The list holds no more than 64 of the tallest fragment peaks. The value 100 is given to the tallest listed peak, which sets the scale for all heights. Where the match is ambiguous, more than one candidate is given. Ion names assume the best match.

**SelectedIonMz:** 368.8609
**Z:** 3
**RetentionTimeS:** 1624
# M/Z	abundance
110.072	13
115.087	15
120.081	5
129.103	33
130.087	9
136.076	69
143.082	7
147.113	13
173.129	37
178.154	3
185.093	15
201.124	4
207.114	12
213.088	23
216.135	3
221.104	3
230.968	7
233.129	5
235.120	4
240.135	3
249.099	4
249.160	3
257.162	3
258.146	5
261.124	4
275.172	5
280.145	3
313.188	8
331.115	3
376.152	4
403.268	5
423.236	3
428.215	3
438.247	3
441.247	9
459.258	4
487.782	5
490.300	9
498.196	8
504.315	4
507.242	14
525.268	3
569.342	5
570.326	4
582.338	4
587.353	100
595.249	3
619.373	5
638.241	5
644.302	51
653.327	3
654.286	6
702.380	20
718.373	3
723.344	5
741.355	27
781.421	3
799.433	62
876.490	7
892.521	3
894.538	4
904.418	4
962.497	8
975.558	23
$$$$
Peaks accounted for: [(115.087, "a2"), (129.103, "y1-H2O"), (130.087, "y1-NH3"), (136.076, "immonium Y"), (143.082, "b2"), (147.113, "y1"), (185.093, "internal PS"), (213.088, "internal PD"), (216.135, "internal SK"), (233.129, "internal YP-CO"), (257.162, "y2-H2O"), (258.146, "y2-NH3"), (261.124, "internal YP"), (275.172, "y2"), (313.188, "internal PSK"), (376.152, "internal YPD"), (403.268, "y3"), (428.215, "internal DPSK"), (441.247, "internal PSKQ"), (490.300, "y4"), (525.268, "internal PDPSK"), (569.342, "y5-H2O"), (570.326, "y5-NH3"), (587.353, "y5"), (653.327, "internal PDPSKQ"), (702.380, "y6"), (781.421, "y7-H2O"), (799.433, "y7"), (962.497, "y8")]
Suggested sequence: AAYPDPSKQK (confident)
Mods: none
Chemical formula: C49H77N13O16
Calculated mass: 1103.5611 Da
Precursor error: -0.2 ppm
Backbone bonds with an ion: 8 of 9
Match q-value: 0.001
Species: Homo sapiens
Order not fixed by the main ion series: none

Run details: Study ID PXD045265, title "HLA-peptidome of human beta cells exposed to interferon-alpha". Origin (species): Homo sapiens. Digestion enzyme: none used. Spectra from Q Exactive HF.